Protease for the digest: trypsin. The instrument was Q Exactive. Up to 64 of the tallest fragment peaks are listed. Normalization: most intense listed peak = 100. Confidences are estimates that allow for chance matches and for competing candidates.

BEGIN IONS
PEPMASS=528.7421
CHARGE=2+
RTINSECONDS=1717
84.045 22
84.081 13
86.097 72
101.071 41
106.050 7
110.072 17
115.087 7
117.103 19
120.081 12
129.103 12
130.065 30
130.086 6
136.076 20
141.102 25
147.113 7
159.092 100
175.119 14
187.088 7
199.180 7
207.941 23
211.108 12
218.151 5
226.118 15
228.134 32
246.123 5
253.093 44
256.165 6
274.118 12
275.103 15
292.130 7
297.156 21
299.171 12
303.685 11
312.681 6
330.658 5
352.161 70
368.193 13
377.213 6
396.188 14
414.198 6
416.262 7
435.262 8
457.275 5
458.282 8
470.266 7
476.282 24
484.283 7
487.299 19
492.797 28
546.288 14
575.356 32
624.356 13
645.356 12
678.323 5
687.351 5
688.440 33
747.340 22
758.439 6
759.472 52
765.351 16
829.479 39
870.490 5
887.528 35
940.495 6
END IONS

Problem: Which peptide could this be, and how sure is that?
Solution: DHVPTQSWS
Conf.: firm, 98%

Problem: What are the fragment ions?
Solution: 84.045 imm(Q-NH3), 101.071 imm(Q), 106.050 y1, 110.072 imm(H), 159.092 imm(W), 253.093 b2, 274.118 y2-H2O, 292.130 y2, 330.658 b6-H2O++, 352.161 b3, 414.198 int. PTQS, 678.323 b6, 747.340 b7-H2O, 765.351 b7
Probable second peptide in the scan: VQALVDNVAK (2+, m/z 528.81): 147.113 y1, 218.151 y2, 228.134 b2, 299.171 b3, 546.288 y5, 645.356 y6, 758.439 y7, 829.479 y8